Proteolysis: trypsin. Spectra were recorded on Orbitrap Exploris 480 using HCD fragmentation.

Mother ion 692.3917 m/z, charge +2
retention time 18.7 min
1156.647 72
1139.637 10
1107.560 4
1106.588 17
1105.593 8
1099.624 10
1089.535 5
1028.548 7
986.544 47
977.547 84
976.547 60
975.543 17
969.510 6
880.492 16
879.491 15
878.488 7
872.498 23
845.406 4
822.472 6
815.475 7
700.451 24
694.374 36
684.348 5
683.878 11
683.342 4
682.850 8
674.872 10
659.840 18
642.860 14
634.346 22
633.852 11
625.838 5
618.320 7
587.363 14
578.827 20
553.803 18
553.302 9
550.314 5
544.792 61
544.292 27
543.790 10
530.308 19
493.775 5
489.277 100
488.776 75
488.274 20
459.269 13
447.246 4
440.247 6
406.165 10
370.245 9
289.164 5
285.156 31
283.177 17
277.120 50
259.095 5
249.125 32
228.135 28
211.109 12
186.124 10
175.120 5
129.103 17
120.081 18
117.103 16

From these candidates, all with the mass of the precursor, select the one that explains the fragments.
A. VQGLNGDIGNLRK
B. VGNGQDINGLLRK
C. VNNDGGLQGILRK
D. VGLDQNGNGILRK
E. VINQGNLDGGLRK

A.

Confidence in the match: very strong
Peak assignments: 129.10 (y1-H2O), 211.11 (b2-NH3), 228.14 (b2), 285.16 (b3), 493.78 (y9(2+)), 550.31 (y10(2+)), 578.83 (y11(2+)), 587.36 (y5), 633.85 (y12-H2O(2+)), 634.35 (y12-NH3(2+)), 642.86 (y12(2+)), 683.88 (prec-NH3(2+)), 700.45 (y6), 815.48 (y7), 872.50 (y8), 969.51 (y9-NH3), 986.54 (y9), 1099.62 (y10), 1139.64 (y11-NH3), 1156.65 (y11)
Probable second peptide in the scan: FEEPGKYAGLGGR, charge 2, m/z 690.85; its peaks: 175.12 (y1), 277.12 (b2), 289.16 (y3), 406.17 (b3), 459.27 (y5), 530.31 (y6), 878.49 (y9), 975.54 (y10)